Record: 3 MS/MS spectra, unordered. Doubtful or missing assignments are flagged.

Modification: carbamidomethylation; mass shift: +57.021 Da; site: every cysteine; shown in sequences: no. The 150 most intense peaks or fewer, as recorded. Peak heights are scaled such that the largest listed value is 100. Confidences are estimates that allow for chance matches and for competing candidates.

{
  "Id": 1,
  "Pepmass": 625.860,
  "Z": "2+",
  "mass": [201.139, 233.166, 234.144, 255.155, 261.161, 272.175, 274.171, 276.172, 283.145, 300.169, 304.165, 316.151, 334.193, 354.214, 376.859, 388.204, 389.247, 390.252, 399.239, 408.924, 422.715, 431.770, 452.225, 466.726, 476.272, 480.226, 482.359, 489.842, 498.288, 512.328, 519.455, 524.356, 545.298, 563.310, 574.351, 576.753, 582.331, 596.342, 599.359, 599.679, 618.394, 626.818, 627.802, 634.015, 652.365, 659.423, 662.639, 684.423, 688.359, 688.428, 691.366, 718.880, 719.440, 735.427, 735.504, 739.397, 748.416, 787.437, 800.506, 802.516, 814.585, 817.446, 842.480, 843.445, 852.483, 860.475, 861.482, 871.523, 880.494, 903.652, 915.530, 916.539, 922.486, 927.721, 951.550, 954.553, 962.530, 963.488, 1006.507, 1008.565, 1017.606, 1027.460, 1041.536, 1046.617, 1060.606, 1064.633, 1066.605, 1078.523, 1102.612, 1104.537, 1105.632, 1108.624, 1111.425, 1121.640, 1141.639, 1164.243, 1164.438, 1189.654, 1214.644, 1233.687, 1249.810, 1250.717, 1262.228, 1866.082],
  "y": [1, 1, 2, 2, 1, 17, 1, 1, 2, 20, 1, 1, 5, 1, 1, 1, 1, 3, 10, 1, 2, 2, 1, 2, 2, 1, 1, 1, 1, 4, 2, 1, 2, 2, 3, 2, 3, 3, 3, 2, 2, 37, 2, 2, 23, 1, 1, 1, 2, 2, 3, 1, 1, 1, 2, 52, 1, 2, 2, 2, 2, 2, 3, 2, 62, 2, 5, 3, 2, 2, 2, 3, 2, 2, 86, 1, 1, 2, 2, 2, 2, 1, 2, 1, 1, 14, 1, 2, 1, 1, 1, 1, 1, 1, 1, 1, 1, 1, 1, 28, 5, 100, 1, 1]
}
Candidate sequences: {"WLVLSGK(hib)FSK": 0.85, "WLVLSGKFSK(hib)": 0.05}
Bond coverage: 6 of 9 | Source protein: Organic anion transporter 3 (Slc22a8, O88909)
Fragment ions for the leading candidate:
| m/z | ion |
|---|---|
| 234.14 | y2 |
| 652.37 | y5 |
| 739.40 | y6 |
| 852.48 | y7 |
| 951.55 | y8 |
| 476.27 | y8^2+ |
| 1064.63 | y9 |
| 300.17 | b2 |
| 399.24 | b3 |
| 512.33 | b4 |
| 599.36 | b5 |
| 1046.62 | y9-18 |
| 272.18 | a2 |
| 1250.72 | p |

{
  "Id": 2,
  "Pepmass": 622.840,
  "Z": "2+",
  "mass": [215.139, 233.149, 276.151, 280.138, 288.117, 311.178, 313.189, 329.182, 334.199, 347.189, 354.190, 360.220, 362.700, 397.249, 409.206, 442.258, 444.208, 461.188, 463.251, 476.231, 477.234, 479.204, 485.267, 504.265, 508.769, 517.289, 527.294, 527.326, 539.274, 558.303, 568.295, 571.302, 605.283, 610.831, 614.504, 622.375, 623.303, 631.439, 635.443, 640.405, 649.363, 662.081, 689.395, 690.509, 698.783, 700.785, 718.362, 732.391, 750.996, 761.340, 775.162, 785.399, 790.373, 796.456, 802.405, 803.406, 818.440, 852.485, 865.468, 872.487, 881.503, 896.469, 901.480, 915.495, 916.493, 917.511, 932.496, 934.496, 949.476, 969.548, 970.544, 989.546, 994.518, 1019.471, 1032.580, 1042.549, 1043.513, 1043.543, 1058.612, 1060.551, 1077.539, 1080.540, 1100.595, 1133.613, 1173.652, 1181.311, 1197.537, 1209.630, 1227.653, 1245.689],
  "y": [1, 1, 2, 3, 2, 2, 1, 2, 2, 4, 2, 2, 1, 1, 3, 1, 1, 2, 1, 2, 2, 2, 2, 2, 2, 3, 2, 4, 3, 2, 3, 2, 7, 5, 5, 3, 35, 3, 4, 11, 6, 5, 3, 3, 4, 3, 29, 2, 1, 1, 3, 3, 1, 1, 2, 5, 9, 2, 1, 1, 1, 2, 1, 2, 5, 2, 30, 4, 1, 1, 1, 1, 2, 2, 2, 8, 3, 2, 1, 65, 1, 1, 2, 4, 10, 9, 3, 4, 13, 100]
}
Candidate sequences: {"ALQK(hib)LEEAEK": 0.90}
Bond coverage: 8 of 9
Fragment ions:
| m/z | ion |
|---|---|
| 276.15 | y2 |
| 347.19 | y3 |
| 476.23 | y4 |
| 605.28 | y5 |
| 718.36 | y6 |
| 932.50 | y7 |
| 1060.55 | y8 |
| 1173.65 | y9 |
| 313.19 | b3 |
| 527.33 | b4 |
| 640.41 | b5 |
| 485.27 | b8^2+ |
| 329.18 | y3-18 |
| 1042.55 | y8-18 |
| 1043.51 | y8-17 |
| 1080.54 | b9-18 |
| 1043.54 | y8-18 isotope |

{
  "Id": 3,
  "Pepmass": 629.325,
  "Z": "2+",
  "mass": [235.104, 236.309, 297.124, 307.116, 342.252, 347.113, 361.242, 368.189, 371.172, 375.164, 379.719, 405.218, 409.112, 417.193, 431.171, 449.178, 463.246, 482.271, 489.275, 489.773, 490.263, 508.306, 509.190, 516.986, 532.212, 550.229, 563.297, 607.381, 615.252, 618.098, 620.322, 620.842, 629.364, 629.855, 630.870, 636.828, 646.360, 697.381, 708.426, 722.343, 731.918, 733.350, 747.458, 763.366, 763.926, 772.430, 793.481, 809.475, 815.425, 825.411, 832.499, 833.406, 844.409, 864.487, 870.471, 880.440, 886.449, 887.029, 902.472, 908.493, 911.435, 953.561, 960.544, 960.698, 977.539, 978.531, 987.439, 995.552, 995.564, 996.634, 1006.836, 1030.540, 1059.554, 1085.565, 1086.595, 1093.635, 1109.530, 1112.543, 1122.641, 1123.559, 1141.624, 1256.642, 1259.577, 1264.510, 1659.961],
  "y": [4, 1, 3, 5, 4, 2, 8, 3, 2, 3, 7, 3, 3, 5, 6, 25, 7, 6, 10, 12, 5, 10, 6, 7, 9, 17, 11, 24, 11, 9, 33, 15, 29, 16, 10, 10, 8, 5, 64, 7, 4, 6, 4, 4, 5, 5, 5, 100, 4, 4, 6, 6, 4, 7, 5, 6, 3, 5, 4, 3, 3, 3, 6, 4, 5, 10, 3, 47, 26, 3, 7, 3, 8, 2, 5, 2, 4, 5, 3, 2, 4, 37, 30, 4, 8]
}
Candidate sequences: {"DFWTTVFK(hib)K": 0.80, "DFWTTVFKK(hib)": 0.10}
Source protein: Trafficking protein particle complex subunit 6B (Trappc6b, Q9D289)
Fragment ions for the leading candidate:
| m/z | ion |
|---|---|
| 361.24 | y2 |
| 508.31 | y3 |
| 607.38 | y4 |
| 708.43 | y5 |
| 809.48 | y6 |
| 995.55 | y7 |
| 449.18 | b3 |
| 550.23 | b4 |
| 977.54 | y7-18 |
| 978.53 | y7-17 |
| 489.28 | y7-18^2+ |
| 489.77 | y7-17^2+ |
| 563.30 | y8-17^2+ |
| 431.17 | b3-18 |
| 532.21 | b4-18 |
| 235.10 | a2 |
| 620.32 | p-18^2+ |

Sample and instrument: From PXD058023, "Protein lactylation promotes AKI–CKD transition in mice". The sample was obtained from Mus musculus. Recorded for this sample: material: kidney. Protease: trypsin. Spectra were acquired on timsTOF Pro. Fragment peaks have been charge-reduced to 1+ wherever their charge could be determined.